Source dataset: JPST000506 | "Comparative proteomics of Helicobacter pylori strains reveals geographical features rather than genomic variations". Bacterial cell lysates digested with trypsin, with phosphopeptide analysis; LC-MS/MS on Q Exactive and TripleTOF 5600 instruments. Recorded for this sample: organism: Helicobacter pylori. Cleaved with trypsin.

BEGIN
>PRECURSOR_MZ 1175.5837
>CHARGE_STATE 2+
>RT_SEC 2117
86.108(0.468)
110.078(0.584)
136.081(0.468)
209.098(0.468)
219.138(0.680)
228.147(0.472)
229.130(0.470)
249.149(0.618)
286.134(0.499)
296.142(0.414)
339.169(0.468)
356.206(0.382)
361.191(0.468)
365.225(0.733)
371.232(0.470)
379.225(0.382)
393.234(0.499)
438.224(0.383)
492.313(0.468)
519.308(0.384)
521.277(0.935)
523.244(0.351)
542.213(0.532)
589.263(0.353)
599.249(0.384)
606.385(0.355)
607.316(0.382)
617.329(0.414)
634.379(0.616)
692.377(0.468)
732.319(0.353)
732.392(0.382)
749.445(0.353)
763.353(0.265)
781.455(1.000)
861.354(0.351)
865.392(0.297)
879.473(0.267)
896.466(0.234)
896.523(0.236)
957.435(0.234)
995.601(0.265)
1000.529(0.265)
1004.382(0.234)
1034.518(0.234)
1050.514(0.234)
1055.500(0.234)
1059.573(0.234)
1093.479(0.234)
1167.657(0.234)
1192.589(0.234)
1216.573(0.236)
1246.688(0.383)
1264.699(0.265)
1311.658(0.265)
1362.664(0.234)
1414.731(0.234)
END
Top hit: GVVHQLITDLAVFEFSDNAM[Oxidation]K
How sure: 90%
Mods: oxidation on M20 | Matched intensity: 16%
Fragment matches: b5 at 521.277, b6 at 634.379, b4 at 393.234, b6-17 at 617.329, b12 at 1246.688, a6 at 606.385, y8 at 957.435, b10-17 at 1059.573